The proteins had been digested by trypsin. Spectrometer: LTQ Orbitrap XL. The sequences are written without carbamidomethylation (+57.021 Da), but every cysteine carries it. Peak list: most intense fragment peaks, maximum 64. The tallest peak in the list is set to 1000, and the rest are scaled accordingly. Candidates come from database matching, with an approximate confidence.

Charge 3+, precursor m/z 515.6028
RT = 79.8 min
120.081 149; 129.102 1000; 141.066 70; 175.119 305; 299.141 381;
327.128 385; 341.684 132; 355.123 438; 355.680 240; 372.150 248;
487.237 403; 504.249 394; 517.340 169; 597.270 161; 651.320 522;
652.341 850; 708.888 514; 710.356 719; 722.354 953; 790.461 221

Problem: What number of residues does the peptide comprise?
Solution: Residues: 13.

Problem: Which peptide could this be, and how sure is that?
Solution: SRHESLIAFSNQR (0.99)

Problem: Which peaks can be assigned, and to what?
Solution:
- y6, 722.354
- b6, 710.356
- y5, 651.320
- y4, 504.249
- b5^2, 299.141
- y1, 175.119
- b6^2, 355.680
- b5, 597.270
- immonium F, 120.081

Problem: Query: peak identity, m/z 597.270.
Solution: For m/z 597.270, the assignment is b5: the first 5 residues (SRHES), charge 1+.

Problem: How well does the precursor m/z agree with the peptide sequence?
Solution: Referenced to the computed m/z of 515.6025, the error is +0.7 ppm.

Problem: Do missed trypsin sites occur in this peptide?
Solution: Yes, 1: after R2.

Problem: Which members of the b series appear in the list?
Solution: b5 and b6.